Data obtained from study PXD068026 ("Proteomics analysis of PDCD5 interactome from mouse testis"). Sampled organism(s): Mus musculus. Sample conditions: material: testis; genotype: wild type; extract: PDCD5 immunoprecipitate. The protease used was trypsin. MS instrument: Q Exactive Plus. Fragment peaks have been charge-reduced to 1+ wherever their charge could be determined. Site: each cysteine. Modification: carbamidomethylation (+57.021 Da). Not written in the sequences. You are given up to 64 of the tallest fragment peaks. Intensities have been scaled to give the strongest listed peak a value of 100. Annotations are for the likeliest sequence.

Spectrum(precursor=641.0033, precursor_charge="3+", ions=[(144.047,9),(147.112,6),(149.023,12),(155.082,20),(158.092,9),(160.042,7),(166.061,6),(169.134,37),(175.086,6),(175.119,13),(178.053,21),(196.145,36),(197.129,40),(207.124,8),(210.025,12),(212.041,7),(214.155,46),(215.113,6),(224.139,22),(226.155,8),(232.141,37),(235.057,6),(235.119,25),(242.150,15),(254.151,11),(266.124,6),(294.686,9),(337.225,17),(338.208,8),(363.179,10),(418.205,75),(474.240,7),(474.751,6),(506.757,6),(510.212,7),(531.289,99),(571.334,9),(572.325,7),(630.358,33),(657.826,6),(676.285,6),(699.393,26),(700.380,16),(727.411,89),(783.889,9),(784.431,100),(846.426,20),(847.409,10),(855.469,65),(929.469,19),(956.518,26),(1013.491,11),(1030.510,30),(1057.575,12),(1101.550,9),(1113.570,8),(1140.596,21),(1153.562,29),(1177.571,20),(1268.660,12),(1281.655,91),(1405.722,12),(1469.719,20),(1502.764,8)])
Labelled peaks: 175.12 = y1; 232.14 = y2; 418.21 = y4; 531.29 = y5; 630.36 = y6; 727.41 = y7; 784.43 = y8; 855.47 = y9; 956.52 = y10; 1057.58 = y11; 1469.72 = y14; 783.89 = y15^2; 242.15 = b2; 158.09 = y1-17; 215.11 = y2-17; 1140.60 = y12-64; 1268.66 = y13-64; 657.83 = y13-18^2; 1405.72 = y14-64; 1502.76 = y15-64; 224.14 = b2-18; 337.23 = b3-18; 338.21 = b3-17; 571.33 = b5-18; 572.33 = b5-17; 699.39 = b6-18; 700.38 = b6-17; 846.43 = b7-18; 847.41 = b7-17; 474.24 = b8-18^2; 1177.57 = b11-17; 214.16 = a2; 155.08 = int(GP); 169.13 = int(PV-28); 197.13 = int(PV); 207.12 = int(PH-28); 235.12 = int(PH); 254.15 = int(GPV); 266.12 = int(HQ); 363.18 = int(PHQ); 510.21 = int(PHQM[+15.9949])
Peptide: QILPHQM[+15.9949]TTAGPVLGEGR
ID confidence: very high, 99%
Other possibilities: nothing close
Elemental formula: C82H137N25O26S
Precursor mass error: -0.3 ppm
Explained intensity: 74%
Bond coverage: 13 of 17
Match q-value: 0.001
Taxon: Mus musculus
Order not fixed by the main ion series: Q1-I2, H5-M7, G15-E16